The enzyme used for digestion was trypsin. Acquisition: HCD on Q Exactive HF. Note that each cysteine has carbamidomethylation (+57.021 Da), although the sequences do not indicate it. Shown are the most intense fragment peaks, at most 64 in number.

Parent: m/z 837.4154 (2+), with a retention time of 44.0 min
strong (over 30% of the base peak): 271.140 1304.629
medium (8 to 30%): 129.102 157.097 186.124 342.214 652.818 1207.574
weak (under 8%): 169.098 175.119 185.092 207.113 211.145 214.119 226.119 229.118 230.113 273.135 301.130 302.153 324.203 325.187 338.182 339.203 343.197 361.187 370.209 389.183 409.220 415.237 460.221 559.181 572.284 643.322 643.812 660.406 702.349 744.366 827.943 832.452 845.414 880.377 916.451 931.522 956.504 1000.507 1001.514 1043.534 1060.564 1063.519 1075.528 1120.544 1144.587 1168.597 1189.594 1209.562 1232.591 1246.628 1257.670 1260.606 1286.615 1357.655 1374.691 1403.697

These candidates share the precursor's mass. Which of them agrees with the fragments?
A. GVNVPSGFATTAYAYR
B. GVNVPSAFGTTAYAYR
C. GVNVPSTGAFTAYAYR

Candidate A. Matches (b and y ions) = 18 for A, 16 for B and 15 for C.

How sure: confident, 99%
Annotated peaks:
175.119,y1
338.182,y2
409.220,y3
572.284,y4
643.322,y5
744.366,y6
845.414,y7
916.451,y8
1063.519,y9
1120.544,y10
1207.574,y11
1304.629,y12
652.818,y12++
1403.697,y13
702.349,y13++
157.097,b2
271.140,b3
370.209,b4
1286.615,y12-H2O
643.812,y12-H2O++
129.102,a2
342.214,a4
185.092,internal PS
186.124,internal VN-CO
214.119,internal VN
389.183,internal PSGF
460.221,internal PSGFA
Probably co-isolated: VMALITSPVEEQQVK, charge 2, m/z 836.45; its peaks: b3 302.153, b4 415.237, y8 956.504, y9 1043.534, y10 1144.587, y11 1257.670